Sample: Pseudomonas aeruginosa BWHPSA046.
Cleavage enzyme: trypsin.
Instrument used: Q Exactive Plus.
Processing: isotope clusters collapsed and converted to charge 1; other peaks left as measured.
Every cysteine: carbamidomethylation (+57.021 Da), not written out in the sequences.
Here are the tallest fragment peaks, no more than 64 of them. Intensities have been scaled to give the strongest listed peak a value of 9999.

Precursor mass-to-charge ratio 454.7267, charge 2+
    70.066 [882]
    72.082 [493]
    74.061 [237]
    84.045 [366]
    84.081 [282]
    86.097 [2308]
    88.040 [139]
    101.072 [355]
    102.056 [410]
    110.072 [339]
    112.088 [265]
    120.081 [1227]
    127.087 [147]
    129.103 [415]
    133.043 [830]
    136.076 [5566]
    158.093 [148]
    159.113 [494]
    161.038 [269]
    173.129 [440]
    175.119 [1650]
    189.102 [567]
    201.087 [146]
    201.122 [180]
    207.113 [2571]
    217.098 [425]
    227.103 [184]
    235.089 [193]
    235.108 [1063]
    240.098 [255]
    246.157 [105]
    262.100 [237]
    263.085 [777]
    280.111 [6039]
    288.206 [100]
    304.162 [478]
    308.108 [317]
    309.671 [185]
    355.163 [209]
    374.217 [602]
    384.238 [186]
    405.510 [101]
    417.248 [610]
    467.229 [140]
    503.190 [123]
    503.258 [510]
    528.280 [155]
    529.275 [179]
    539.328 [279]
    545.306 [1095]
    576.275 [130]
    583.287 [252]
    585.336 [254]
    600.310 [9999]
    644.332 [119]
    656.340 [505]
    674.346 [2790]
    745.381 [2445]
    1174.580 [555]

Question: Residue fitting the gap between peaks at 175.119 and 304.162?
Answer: The interval measures 129.043 and matches glutamate (E), residue mass 129.043.

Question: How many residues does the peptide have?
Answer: 7 residues long.

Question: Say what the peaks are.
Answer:
175.119 y1
304.162 y2
417.248 y3
545.306 y4
674.346 y5
745.381 y6
235.108 b2
158.093 y1-NH3
528.280 y4-NH3
656.340 y5-H2O
217.098 b2-H2O
207.113 a2
201.087 int. AE
84.045 E-H2O immonium
86.097 L/I immonium
101.072 Q immonium
102.056 E immonium
112.088 R-NH3 immonium
136.076 Y immonium

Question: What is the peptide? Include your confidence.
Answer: YAEQIER
Certainty: near certain